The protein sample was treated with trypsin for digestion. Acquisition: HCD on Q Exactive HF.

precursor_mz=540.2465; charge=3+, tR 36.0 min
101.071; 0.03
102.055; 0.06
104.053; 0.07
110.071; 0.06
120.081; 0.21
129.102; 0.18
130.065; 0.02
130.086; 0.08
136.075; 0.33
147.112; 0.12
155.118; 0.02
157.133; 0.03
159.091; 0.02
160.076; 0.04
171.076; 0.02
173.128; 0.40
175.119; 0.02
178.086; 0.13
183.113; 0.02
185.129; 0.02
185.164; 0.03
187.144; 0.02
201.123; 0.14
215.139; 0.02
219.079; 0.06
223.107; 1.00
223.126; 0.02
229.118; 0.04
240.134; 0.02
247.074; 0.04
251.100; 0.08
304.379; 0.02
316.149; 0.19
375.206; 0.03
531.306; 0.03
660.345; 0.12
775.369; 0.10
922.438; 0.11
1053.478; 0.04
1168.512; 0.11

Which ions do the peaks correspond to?
102.055 (imm(E)), 104.053 (imm(M)), 120.081 (imm(F)), 129.102 (y1-H2O), 130.086 (y1-NH3), 136.075 (imm(Y)), 147.112 (y1), 173.128 (int SL-CO), 183.113 (int SL-H2O), 201.123 (int SL), 219.079 (int DM-CO), 223.107 (a2), 229.118 (int LD), 247.074 (int DM), 251.100 (b2), 316.149 (int SLD), 375.206 (y3), 531.306 (y4), 660.345 (y5), 775.369 (y6), 922.438 (y7), 1053.478 (y8), 1168.512 (y9)

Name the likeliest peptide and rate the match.
SYSLDMFDERPMK, probability 99%

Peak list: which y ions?
y1, y3, y4, y5, y6, y7, y8 and y9.

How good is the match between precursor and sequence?
The theoretical m/z is 540.2462, which gives an error of +0.6 ppm.